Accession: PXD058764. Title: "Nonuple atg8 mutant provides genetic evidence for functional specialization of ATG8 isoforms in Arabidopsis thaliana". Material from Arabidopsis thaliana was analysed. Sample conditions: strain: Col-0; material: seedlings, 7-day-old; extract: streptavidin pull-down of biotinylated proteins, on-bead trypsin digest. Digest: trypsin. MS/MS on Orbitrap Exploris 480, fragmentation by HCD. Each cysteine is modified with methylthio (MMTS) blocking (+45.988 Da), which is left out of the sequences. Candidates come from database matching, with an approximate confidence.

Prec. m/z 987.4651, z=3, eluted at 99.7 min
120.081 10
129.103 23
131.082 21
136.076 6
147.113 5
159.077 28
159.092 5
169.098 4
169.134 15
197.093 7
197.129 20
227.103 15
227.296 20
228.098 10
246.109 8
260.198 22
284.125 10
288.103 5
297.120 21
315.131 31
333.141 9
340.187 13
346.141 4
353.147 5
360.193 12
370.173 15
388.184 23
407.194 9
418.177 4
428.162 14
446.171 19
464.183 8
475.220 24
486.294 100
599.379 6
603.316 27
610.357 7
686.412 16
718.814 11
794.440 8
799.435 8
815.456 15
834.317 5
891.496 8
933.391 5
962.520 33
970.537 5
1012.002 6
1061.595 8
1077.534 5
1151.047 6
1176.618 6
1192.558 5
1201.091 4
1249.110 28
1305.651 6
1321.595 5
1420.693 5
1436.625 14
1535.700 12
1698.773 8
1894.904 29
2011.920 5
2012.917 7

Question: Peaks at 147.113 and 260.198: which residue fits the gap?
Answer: Measured gap 113.085 versus residue mass 113.084: a match to leucine or isoleucine (L/I).

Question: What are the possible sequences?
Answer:
1. SASSMPVYDKPVYDDEDVFESIPELK, 0.99

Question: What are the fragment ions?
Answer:
* 120.081 = imm(F)
* 129.103 = y1-H2O
* 131.082 = a2
* 136.076 = imm(Y)
* 147.113 = y1
* 159.077 = b2
* 169.134 = int. PV-CO
* 197.129 = int. PV
* 227.103 = int. PE
* 228.098 = b3-H2O
* 246.109 = b3
* 260.198 = y2
* 315.131 = b4-H2O
* 333.141 = b4
* 340.187 = int. IPE
* 360.193 = int. PVY
* 407.194 = int. YDK
* 446.171 = b5-H2O
* 464.183 = b5
* 475.220 = int. PVYD
* 486.294 = y4
* 599.379 = y5
* 603.316 = int. PVYDK
* 686.412 = y6
* 815.456 = y7
* 962.520 = y8
* 1012.002 = y17++
* 1061.595 = y9
* 1151.047 = y19++
* 1176.618 = y10
* 1249.110 = y21++
* 1305.651 = y11
* 1420.693 = y12
* 1698.773 = y14
* 1894.904 = y16

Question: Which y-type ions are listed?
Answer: y1, y2, y4, y5, y6, y7, y8, y9, y10, y11, y12, y14, y16, y17, y19 and y21.

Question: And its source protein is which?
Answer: Auxilin-related protein 1 (AUXI1, Q9SU08), residues 109 to 134 (shared; other genes: 9).

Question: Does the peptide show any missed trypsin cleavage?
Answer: No missed cleavages.